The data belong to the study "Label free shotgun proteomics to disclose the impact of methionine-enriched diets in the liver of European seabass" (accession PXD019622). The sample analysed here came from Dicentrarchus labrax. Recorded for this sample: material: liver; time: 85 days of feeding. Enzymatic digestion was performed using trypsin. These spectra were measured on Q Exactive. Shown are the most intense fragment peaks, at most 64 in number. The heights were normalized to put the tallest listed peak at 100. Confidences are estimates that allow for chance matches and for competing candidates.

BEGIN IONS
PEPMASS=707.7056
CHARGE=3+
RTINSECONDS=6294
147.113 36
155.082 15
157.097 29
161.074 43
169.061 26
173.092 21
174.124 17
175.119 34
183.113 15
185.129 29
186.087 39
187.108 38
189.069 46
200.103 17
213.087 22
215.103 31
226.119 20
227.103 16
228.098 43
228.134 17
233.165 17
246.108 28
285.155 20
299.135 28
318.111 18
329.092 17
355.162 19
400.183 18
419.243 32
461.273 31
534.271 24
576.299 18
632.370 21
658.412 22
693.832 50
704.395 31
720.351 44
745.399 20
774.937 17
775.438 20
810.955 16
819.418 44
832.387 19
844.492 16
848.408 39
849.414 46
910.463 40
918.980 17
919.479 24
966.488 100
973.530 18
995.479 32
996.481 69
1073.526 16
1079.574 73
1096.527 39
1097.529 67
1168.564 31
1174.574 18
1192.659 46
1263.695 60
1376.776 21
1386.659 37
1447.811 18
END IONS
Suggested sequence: VGQGC(+57.02)ATALALLFDKDQSVK
Estimated probability: 0.99
Runners-up: none close
Modified residues: carbamidomethylation on C5; Calculated monoisotopic mass: 2120.0936 Da; Error: +0.7 ppm; Backbone bonds with an ion: 14 of 19; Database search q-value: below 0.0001; Protein: PrdX deacylase domain-containing protein 1 (prorsd1, A0A8P4KGR2); Neutral mass: 2120.095 Da; Order not shown by the fragments: V1-G2, G4-A6, Q17-V19
Assigned peaks: y1 at 147.113, b2 at 157.097, b3 at 285.155, y4 at 461.273, y5 at 576.299, y6 at 704.395, y14++ at 774.937, y14++ isotope at 775.438, y7 at 819.418, y17-NH3++ at 910.463, y17++ at 918.980, y17++ isotope at 919.479, y8 at 966.488, y9 at 1079.574, y10 at 1192.659, y11 at 1263.695, y12 at 1376.776, y13 at 1447.811
Probably co-isolated: SGTATFQWDIMR, 2+, precursor 706.83. Ions: y1 at 175.119, b3 at 246.108, y3 at 419.243, y4 at 534.271, y5 at 720.351, y6 at 848.408, y7 at 995.479, y8 at 1096.527